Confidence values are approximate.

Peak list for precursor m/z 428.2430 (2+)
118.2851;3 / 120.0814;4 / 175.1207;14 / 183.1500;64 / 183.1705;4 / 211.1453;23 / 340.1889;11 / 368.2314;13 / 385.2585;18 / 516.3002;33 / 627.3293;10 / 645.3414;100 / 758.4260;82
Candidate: PLEMPLR
How sure: secure, 99%
Elemental formula: C38H66N10O10S | Calculated monoisotopic mass: 854.4684 Da | Precursor mass error: +3.5 ppm | Bond coverage: 5 of 6 | Neutral mass: 854.471 Da | Order taken from the database: P5-L6
Matched peaks:
y1: 175.1207
y3: 385.2585
y4: 516.3002
y5: 645.3414
y6: 758.4260
b2: 211.1453
b3: 340.1889
y3-NH3: 368.2314
y5-H2O: 627.3293
a2: 183.1500

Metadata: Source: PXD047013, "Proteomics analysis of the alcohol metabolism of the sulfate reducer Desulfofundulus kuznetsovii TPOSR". The biological material was derived from Desulfofundulus sp. TPOSR. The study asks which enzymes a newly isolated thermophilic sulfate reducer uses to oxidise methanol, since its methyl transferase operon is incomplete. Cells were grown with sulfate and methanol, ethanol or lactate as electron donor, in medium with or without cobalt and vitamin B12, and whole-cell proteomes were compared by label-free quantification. Sample conditions: strain: TPOSR (DSM 110707); genome: GCF_011393055.1; material: cells; treatment: lactate (20 mM) as electron donor; time: mid-exponential phase. Protease: trypsin. Tandem mass spectra were obtained on Orbitrap Exploris 480 by means of HCD fragmentation.